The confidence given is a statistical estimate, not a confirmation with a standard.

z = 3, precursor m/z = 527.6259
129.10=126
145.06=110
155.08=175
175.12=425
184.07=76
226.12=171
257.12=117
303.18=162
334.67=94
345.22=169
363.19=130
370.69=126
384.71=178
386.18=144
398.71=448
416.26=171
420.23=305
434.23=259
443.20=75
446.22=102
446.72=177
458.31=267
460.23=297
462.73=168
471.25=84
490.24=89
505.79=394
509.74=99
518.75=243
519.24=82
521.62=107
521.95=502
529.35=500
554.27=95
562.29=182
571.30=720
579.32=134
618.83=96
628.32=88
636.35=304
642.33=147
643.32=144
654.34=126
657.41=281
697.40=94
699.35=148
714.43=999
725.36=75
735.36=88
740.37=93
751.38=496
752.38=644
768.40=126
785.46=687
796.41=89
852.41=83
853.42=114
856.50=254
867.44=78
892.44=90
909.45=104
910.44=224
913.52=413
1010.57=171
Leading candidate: NRDGKPGAAGQALAVR (prob. 99%)
Modified residues: none
Theoretical neutral mass: 1579.8543 Da
Share of listed intensity explained: 60%
Protein's organism: Toxoplasma gondii
Measured neutral mass: 1579.856 Da
Stretches of unproven order: N1-D3
Identified fragments: 155.08 -> int(PG), 175.12 -> y1+, 226.12 -> int(PGA), 257.12 -> int(AGQ), 334.67 -> b6++, 345.22 -> y3+, 363.19 -> b7++, 386.18 -> b3+, 398.71 -> b8++, 434.23 -> b9++, 443.20 -> b4+, 458.31 -> y4+, 462.73 -> b10++, 505.79 -> y11++, 521.62 -> precursor-H2O+++, 521.95 -> precursor-NH3+++, 529.35 -> y5+, 554.27 -> b5-NH3+, 562.29 -> b12++, 571.30 -> b5+, 618.83 -> b13++, 654.34 -> b14++, 657.41 -> y6+, 697.40 -> y7-NH3+, 714.43 -> y7+, 785.46 -> y8+, 796.41 -> b8+, 856.50 -> y9+, 867.44 -> b9+, 913.52 -> y10+, 1010.57 -> y11+

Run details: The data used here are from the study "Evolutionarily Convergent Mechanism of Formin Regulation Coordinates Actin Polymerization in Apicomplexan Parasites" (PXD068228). Species: Toxoplasma gondii ME49. Experimental condition: strain: ME49; extract: in-gel tryptic digest. Digested with trypsin. The data come from Orbitrap Eclipse.